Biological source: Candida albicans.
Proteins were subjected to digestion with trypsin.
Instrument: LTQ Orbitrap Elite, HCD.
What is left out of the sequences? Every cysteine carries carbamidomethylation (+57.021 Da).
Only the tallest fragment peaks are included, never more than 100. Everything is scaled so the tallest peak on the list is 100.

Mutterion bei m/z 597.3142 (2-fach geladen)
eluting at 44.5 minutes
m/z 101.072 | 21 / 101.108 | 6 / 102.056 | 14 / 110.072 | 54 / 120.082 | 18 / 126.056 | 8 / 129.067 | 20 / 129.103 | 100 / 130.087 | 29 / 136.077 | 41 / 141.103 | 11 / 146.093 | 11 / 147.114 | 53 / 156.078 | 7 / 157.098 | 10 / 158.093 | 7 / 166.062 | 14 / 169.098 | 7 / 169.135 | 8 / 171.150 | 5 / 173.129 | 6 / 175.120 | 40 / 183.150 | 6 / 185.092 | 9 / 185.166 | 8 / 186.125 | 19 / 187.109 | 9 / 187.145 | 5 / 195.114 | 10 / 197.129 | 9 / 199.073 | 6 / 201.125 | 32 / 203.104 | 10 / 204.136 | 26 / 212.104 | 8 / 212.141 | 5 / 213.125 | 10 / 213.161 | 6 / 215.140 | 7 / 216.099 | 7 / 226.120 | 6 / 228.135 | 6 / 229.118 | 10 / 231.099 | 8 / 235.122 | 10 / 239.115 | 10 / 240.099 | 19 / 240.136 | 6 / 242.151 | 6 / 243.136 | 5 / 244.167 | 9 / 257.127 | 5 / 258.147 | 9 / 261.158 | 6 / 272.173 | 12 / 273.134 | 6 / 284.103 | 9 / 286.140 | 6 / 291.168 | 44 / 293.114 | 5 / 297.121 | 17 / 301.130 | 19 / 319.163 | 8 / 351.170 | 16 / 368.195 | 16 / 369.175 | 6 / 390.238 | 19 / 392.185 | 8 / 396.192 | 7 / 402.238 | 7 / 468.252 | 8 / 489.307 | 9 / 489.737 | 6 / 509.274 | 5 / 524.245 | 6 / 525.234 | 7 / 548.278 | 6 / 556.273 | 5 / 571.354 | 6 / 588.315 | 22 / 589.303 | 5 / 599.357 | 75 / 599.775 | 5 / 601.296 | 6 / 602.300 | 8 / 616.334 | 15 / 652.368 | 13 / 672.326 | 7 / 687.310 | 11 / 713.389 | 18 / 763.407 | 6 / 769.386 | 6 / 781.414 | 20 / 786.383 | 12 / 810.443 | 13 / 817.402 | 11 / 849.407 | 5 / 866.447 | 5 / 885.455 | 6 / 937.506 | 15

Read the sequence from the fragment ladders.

With m/z 597.3142 and charge 2+, the precursor has a neutral mass of 1192.614 Da.

Starting from water plus a proton (19.018), the y series reads from the C-terminus:
y1 147.114: +128.096 = K
y2 204.136: +57.022 = G
y3 291.168: +87.032 = S
y4 390.238: +99.070 = V
y5 489.307: +99.069 = V
y6 652.368: +163.061 = Y
y7 781.414: +129.046 = E
y(n) 937.506: +156.092 = tentatively R, or G + V, order unknown
From the last y ion to the whole peptide (MH+): 256.12 = perhaps Q + Q

Together the steps give <256.12><156.092>EYVVSGK, with each open stretch written as its mass.

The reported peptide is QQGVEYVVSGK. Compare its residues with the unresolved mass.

Gap 256.12 -> QQ (256.117)
Gap 156.092 -> GV (156.090)
Peptide mass: 1192.609 Da (calculated).

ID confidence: 0.99
Fragment ions:
101.072	a(1)
101.108	Imm-K
102.056	Imm-E
129.103	y(1)-H2O
130.087	y(1)-NH3
136.077	Imm-Y
147.114	y(1)
186.125	y(2)-H2O
187.109	y(2)-NH3
204.136	y(2)
239.115	b(2)-H2O
240.099	b(2)-NH3
257.127	b(2)
286.140	internal GVE
291.168	y(3)
297.121	b(3)-NH3
390.238	y(4)
392.185	internal VEY
396.192	b(4)-NH3
489.307	y(5)
524.245	b(5)-H2O
525.234	b(5)-NH3
588.315	precursor-H2O 2+
652.368	y(6)
687.310	b(6)-H2O
763.407	y(7)-H2O
781.414	y(7)
786.383	b(7)-H2O
885.455	b(8)-H2O
937.506	y(9)
Likely co-fragmented peptide: APTASQLQSPPPPPSSTK, charge 3, m/z 597.65; its peaks: b(2) 169.098, b(6) 556.273, y(6) 616.334, y(7) 713.389, y(8) 810.443